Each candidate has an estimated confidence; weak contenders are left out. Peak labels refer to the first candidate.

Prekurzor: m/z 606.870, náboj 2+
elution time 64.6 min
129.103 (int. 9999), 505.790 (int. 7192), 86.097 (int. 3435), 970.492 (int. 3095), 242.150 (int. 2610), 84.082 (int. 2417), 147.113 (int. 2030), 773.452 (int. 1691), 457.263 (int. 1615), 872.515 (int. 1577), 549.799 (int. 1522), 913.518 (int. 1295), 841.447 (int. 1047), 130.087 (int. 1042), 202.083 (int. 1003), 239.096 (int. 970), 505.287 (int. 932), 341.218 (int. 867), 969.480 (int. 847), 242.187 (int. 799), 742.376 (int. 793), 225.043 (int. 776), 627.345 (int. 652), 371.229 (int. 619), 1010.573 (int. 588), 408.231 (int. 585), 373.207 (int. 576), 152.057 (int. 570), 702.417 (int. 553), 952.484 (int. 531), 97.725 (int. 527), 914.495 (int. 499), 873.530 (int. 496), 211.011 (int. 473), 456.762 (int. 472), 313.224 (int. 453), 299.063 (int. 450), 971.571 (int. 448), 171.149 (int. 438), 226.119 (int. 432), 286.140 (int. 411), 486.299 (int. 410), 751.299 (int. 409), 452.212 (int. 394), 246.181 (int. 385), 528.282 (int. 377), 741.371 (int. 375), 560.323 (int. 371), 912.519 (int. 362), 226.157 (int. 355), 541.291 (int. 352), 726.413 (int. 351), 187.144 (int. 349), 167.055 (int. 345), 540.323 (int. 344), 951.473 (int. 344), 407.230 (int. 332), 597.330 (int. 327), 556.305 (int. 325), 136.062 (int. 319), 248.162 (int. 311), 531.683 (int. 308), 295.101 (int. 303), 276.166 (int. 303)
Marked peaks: imm K-NH3 = 84.082; imm L/I = 86.097; y1-H2O = 129.103; y1-NH3 = 130.087; y1 = 147.113; b3 = 242.150; y2 = 246.181; a4 = 313.224; b4 = 341.218; y9++ = 486.299; y6 = 702.417; y7 = 773.452; y8 = 872.515
Best match: AGLVVANDKVVK
Confidence in the match: 0.99
Close rivals: n/a
Theoretical neutral mass: 1211.7238 Da; Intensity explained: 42%; Bonds covered: 6 of 11; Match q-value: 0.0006; Neutral mass: 1211.725 Da; Stretches of unproven order: A1-L3, N7-V10

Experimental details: The sample was sourced from Staphylococcus aureus. The peptides come from proteins digested with trypsin.